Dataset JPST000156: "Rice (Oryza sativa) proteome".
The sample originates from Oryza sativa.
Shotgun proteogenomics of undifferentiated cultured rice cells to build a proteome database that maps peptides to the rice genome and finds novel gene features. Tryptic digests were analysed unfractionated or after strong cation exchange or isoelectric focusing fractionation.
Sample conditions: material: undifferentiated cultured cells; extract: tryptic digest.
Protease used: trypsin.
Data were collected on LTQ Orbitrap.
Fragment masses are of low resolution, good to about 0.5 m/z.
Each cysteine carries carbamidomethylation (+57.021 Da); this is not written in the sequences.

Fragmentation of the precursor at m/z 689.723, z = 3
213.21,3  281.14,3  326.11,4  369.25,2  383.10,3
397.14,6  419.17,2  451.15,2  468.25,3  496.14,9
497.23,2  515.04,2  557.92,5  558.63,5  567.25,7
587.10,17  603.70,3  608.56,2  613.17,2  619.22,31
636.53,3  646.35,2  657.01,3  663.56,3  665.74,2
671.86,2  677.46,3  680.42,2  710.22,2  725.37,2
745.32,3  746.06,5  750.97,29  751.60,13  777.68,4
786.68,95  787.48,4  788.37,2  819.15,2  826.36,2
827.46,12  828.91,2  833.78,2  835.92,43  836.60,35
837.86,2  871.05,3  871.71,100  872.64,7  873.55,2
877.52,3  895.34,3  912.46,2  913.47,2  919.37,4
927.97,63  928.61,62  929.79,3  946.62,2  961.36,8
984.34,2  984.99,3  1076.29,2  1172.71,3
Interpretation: VLIAVADNVGSNQLQEIRK
Match probability: 99%
Other contenders: -
Modified residues: none
Chemical formula: C89H155N27O29
Calculated monoisotopic mass: 2066.1484 Da
Explained intensity: 62%
Cleavages seen: 7 of 18
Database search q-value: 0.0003
Neutral mass: 2066.147 Da
Annotation:
326.11: b3
397.14: b4
496.14: b5
497.23: b5 13C
567.25: b6
587.10: y10++
619.22: y17+++
750.97: y13++
786.68: y14++
826.36: b16++
835.92: y15++
871.71: y16++
895.34: b9
927.97: y17++